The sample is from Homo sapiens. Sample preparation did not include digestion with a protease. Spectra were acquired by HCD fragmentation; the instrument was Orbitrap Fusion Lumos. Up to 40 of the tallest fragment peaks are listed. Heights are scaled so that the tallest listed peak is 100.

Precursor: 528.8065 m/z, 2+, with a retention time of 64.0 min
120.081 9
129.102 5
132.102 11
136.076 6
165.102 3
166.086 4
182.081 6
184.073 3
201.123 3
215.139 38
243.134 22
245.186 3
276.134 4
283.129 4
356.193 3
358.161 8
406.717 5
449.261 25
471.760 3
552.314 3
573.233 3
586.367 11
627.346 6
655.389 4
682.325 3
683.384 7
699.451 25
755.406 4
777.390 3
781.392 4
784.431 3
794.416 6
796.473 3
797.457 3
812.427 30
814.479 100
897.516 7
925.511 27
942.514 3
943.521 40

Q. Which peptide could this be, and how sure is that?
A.
* LEDLRQGLL [almost certain]

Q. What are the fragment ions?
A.
y1 132.102
a2 215.139
b2 243.134
y2 245.186
b3 358.161
b7++ 406.717
y5 586.367
b5 627.346
y6 699.451
b6 755.406
a7 784.431
b7-H2O 794.416
y7-H2O 796.473
y7-NH3 797.457
b7 812.427
y7 814.479
a8 897.516
b8 925.511
y8 943.521

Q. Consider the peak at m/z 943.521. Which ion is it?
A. m/z 943.521 is identified as y8, representing the last 8 residues (EDLRQGLL), charge 1+.

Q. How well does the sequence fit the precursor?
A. Theoretical m/z 528.8060; mass error +0.9 ppm.

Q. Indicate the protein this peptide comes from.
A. Apolipoprotein A-I (APOA1, P02647), residues 235 to 243; the same sequence is also encoded elsewhere (other genes: 1).

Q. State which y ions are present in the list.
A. y1, y2, y5, y6, y7 and y8.